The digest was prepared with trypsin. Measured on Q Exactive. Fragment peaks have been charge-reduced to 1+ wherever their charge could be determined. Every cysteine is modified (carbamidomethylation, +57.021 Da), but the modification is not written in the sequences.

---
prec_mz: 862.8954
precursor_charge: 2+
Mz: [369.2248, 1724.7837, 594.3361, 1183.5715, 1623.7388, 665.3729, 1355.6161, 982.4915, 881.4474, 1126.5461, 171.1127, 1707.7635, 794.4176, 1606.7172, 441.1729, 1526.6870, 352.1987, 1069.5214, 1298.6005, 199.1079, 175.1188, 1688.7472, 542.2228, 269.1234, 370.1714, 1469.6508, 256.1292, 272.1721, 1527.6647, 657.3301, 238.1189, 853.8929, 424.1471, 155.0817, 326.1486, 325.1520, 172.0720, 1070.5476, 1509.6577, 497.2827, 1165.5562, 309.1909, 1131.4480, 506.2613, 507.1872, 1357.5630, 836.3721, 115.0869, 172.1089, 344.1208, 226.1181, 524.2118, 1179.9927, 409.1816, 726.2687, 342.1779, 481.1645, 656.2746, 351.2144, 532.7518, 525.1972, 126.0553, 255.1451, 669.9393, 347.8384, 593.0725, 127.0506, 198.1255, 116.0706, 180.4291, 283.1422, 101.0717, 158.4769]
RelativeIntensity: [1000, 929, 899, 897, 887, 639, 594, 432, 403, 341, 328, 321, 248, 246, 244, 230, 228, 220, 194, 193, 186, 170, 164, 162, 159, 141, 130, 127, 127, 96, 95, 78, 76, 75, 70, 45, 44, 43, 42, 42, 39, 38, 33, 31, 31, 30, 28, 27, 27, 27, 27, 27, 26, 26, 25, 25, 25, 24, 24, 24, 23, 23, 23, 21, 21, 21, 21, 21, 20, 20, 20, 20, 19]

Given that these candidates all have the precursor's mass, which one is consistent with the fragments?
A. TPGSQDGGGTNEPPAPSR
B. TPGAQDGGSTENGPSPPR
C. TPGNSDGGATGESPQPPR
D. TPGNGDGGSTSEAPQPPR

D; TPGNGDGGSTSEAPQPPR. Matched b and y ions stand at 6 for A, 8 for B, 13 for C and 22 for D.

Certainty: 99%
Peaks accounted for:
- imm. Q, 101.07
- internal PG, 155.08
- a2, 171.11
- internal GN, 172.07
- y1, 175.12
- internal PQ-CO, 198.13
- b2, 199.11
- internal PQ, 226.12
- b3-H2O, 238.12
- y2-NH3, 255.15
- b3, 256.13
- internal PGN, 269.12
- y2, 272.17
- internal PGNG, 326.15
- a4, 342.18
- internal GNGD, 344.12
- y3-H2O, 351.21
- y3-NH3, 352.20
- y3, 369.22
- b4, 370.17
- b5-H2O, 409.18
- internal PGNGD, 441.17
- y4, 497.28
- b6-H2O, 524.21
- b6-NH3, 525.20
- b6, 542.22
- y5, 594.34
- y6, 665.37
- b9-NH3, 726.27
- y7, 794.42
- prec-H2O++, 853.89
- y8, 881.45
- y9, 982.49
- y10, 1069.52
- y11, 1126.55
- b13, 1131.45
- y12-H2O, 1165.56
- y12, 1183.57
- y13, 1298.60
- y14, 1355.62
- y15, 1469.65
- y16-NH3, 1509.66
- y16, 1526.69
- y17-NH3, 1606.72
- y17, 1623.74
- prec, 1724.78